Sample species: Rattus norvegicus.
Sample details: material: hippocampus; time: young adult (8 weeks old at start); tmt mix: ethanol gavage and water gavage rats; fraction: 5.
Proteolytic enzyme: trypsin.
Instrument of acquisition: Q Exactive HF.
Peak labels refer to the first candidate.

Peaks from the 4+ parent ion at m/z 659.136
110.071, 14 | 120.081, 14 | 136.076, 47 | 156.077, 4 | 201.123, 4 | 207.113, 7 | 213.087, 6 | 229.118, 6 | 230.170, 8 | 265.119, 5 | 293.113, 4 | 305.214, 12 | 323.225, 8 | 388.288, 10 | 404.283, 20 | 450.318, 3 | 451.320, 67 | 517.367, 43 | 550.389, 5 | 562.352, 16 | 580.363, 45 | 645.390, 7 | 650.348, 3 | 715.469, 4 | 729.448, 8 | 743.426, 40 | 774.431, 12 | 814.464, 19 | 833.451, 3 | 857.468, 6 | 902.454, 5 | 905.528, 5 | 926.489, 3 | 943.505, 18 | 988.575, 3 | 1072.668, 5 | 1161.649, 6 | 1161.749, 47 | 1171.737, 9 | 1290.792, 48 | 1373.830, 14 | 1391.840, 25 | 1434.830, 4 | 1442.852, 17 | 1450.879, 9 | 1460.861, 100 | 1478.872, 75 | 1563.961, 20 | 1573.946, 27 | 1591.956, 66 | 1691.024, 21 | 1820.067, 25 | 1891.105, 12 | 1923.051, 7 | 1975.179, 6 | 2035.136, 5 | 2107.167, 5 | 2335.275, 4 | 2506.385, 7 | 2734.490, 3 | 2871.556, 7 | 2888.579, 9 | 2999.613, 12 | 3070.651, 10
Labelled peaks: 136.076 -> Imm-Y, 201.123 -> internal-SL, 213.087 -> internal-PD, 229.118 -> internal-VE, 265.119 -> internal-YE-CO, 293.113 -> internal-YE, 305.214 -> tag ion, 404.283 -> b1, 451.320 -> y1, 517.367 -> b2, 562.352 -> y2-H2O, 580.363 -> y2, 645.390 -> internal-PDK[TMTpro], 729.448 -> b4, 743.426 -> y3, 774.431 -> internal-PDK[TMTpro]E, 814.464 -> y4, 943.505 -> y5, 1161.749 -> b5, 1290.792 -> b6, 1373.830 -> b7-H2O, 1391.840 -> b7, 1450.879 -> a8, 1460.861 -> b8-H2O, 1478.872 -> b8, 1563.961 -> a9, 1573.946 -> b9-H2O, 1591.956 -> b9, 1691.024 -> b10, 1820.067 -> b11, 1891.105 -> b12
Shortlist:
  [TMTpro]-VLPDK[TMTpro]ETSLVEAYEK[TMTpro] [99%]
Chemical formula: C101[13C]21H200N20[15N]6O36 | Calculated monoisotopic mass: 2632.5145 Da | Protein match: Dihydropyrimidinase-related protein 5 (Dpysl5, Q9JHU0) | Location: 101-115 | Organism: Rattus norvegicus | Observed mass: 2632.515 Da | Order taken from the database: P3-D4